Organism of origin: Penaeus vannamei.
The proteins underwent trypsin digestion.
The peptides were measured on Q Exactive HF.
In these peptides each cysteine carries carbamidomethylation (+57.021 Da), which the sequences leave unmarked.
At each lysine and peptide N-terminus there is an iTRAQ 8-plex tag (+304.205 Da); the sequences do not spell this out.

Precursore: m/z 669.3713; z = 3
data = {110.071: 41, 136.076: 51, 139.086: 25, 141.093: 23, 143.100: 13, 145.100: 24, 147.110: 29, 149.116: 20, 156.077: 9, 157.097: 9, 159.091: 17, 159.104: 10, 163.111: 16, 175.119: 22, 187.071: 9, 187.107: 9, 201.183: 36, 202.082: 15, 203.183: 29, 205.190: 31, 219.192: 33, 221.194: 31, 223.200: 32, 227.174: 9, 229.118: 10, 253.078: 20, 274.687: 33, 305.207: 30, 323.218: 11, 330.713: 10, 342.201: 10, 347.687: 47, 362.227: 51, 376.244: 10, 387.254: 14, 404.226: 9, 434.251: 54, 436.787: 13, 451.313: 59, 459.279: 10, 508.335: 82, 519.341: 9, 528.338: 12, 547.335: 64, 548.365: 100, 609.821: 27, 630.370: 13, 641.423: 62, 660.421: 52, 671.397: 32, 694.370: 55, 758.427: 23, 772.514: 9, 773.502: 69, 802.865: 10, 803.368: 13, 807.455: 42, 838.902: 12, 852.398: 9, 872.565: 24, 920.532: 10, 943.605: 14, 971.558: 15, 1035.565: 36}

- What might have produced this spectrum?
  EIM[Oxidation]LLDVNSYGK
Probability: 99%

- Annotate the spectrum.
    136.076 immonium Y
  342.201 internal-LLD
  434.251 b1
  451.313 y1
  508.335 y2
  519.341 a2
  547.335 b2
  630.370 b3-64
  671.397 y3
  694.370 b3
  758.427 y4
  807.455 b4
  920.532 b5
  971.558 b6-64
  1035.565 b6

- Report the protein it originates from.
  Gamma-interferon-inducible lysosomal thiol reductase (C7M84_018780, A0A423SGN1), residues 56 to 67.